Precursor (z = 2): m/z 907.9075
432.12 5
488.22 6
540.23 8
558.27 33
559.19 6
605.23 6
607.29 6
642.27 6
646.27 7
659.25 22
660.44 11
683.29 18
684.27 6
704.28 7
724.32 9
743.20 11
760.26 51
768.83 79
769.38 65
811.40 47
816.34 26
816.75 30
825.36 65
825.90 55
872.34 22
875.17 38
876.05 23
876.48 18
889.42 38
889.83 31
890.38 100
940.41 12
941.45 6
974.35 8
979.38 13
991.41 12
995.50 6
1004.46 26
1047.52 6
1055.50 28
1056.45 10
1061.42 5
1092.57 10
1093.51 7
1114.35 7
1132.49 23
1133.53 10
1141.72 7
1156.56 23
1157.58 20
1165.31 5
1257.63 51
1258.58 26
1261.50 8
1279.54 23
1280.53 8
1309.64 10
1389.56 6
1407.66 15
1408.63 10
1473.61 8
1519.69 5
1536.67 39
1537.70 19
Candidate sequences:
1. NINSETTDEQFQELF (near certain, 99%)
Chemical formula: C78H115N19O31
Monoisotopic mass: 1813.8006 Da
Bond coverage: 10 of 14
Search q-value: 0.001
Protein's organism: Saccharomyces cerevisiae
Observed mass: 1813.800 Da
Termini: one end was not made by the enzyme
Peak identities: b5-H2O = 540.23, b5 = 558.27, b5 isotope = 559.19, b6-NH3 = 642.27, b6 = 659.25, b6 isotope = 660.44, y5 = 683.29, y5 isotope = 684.27, b7 = 760.26, y6 = 811.40, y7 = 940.41, y7 isotope = 941.45, b9 = 1004.46, y8 = 1055.50, y8 isotope = 1056.45, b10-H2O = 1114.35, b10 = 1132.49, b10 isotope = 1133.53, y9 = 1156.56, y9 isotope = 1157.58, y10 = 1257.63, y10 isotope = 1258.58, b11-H2O = 1261.50, b11 = 1279.54, b11 isotope = 1280.53, b12-H2O = 1389.56, b12 = 1407.66, b12 isotope = 1408.63, y12 = 1473.61, b13-NH3 = 1519.69, b13 = 1536.67, b13 isotope = 1537.70

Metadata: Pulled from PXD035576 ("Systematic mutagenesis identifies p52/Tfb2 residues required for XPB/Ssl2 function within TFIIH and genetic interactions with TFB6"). Source species: Saccharomyces cerevisiae. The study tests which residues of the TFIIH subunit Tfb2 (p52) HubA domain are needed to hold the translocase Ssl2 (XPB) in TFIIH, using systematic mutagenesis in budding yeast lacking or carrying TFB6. Recorded for this sample: material: Rad3-protein A immunoprecipitate (TFIIH) from whole-cell extract; medium: CSM minus leucine; extract: IgG pull-down, TEV elution, trypsin digest. The proteins were cleaved with trypsin. Acquisition was done on Orbitrap Eclipse. Low-resolution MS/MS; allow 0.5 m/z on fragment masses.